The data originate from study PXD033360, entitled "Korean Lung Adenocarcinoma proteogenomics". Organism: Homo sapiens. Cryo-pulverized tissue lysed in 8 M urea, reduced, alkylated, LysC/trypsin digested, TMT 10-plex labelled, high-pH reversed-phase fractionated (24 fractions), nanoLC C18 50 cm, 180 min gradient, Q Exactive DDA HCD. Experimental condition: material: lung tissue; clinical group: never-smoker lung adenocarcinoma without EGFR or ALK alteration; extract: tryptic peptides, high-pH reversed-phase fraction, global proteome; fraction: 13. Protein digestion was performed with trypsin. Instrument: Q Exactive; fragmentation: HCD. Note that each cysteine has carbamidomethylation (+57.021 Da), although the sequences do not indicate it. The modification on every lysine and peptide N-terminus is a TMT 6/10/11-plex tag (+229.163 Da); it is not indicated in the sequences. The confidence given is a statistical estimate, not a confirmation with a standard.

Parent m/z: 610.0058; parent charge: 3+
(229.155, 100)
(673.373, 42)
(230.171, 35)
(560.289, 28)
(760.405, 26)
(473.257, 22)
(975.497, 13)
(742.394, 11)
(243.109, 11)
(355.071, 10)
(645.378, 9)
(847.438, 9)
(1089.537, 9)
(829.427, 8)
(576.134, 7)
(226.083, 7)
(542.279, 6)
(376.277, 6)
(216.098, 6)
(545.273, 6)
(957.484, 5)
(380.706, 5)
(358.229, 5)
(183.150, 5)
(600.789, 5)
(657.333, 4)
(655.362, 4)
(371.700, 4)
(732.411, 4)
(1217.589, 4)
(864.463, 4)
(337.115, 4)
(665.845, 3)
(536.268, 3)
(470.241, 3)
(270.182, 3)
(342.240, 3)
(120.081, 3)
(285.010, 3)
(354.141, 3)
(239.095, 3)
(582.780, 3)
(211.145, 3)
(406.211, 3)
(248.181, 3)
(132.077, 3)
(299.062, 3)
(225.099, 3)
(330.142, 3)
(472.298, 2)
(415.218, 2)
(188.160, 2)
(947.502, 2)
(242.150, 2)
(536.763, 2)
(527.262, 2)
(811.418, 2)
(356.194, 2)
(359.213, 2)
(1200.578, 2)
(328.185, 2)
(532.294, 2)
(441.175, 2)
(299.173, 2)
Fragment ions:
229.155: y2
673.373: b4
230.171: intact tag
560.289: b3
760.405: b5
473.257: b2
975.497: b7
742.394: b5-H2O
243.109: QN internal
645.378: a4
847.438: b6
1089.537: b8
829.427: b6-H2O
542.279: b3-H2O
216.098: SQ internal
957.484: b7-H2O
358.229: b1
655.362: b4-H2O
732.411: a5
1217.589: b9
270.182: LGV internal
342.240: y3
211.145: y2-H2O
330.142: SQN internal
947.502: a7
242.150: QL internal
356.194: NQL internal
1200.578: b9-NH3
532.294: a3
299.173: QLG internal
Candidates, best first:
1) QDSLSSQNQLGVLPL, probability 99%
Mods: only the fixed ones | Formula: C76[13C]4H135N20[15N]O27 | Precursor error: +0.8 ppm | Bond coverage: 11 of 14 | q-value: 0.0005 | Protein: Complement C3 (C3, P01024) | Protein positions: 177-191 | Observed mass: 1826.996 Da | Termini: one end was not made by the enzyme